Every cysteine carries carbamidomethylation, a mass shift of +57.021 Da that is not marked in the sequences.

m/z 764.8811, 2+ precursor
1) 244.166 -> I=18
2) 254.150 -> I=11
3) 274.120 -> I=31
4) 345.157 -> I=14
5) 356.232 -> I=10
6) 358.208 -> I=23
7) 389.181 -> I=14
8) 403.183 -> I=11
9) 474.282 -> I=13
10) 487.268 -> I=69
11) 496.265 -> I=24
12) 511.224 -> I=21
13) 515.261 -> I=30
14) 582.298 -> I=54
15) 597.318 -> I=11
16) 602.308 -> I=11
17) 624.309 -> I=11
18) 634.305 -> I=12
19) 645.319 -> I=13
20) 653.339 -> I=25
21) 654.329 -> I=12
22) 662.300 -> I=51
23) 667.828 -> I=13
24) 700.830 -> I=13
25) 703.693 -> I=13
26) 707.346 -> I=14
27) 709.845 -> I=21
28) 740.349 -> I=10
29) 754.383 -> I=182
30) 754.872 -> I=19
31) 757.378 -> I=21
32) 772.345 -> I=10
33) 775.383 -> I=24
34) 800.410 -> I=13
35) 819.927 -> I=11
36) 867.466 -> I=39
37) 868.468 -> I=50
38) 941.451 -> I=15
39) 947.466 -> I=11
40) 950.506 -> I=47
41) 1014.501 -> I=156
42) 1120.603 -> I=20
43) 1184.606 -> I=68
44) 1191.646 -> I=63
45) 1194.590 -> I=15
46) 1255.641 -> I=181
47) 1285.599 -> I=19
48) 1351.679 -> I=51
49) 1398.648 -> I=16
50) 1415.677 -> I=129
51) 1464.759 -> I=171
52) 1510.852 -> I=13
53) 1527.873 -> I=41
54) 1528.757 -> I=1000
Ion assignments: 244.166: y2 +PK | 358.208: y3 +N | 582.298: y5 +SH | 653.339: y6 +A | 754.383: y7 +T | 867.466: y8 +I | 1014.501: y9 +M[+15.9949] | 1184.606: y11 +GI | 1255.641: y12 +A | 1415.677: y13 +C | 274.120: b2 +LC | 345.157: b3 +A | 515.261: b5 +GI | 662.300: b6 +M[+15.9949] | 775.383: b7 +I | 947.466: b9 +TA | 1285.599: b12 +SHN | 950.506: y9-CH4SO | 1120.603: y11-CH4SO | 1191.646: y12-CH4SO | 1351.679: y13-CH4SO | 1398.648: y13-NH3 | 757.378: b7-H2O | 487.268: a5 | 634.305: a6 | 1528.757: p
Sequence: LCAGIM[+15.9949]ITASHNPK (99%)
PTMs: oxidation on M6
Molecular formula: C64H109N19O20S2
Theoretical neutral mass: 1527.7538 Da
Source protein: Phosphopentomutase (Pgm2, Q7TSV4)
Residues: 164-177
Measured neutral mass: 1527.748 Da

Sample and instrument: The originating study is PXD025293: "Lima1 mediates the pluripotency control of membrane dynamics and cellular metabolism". Taxonomy: Mus musculus. Experimental condition: treatment: proximity-dependent biotinylation of Lima1 interactors; extract: anti-biotin antibody enrichment of biotinylated peptides. Protein cleavage by trypsin. Mass spectrometer used: timsTOF Pro. Note that fragments of known charge are reported as if singly charged.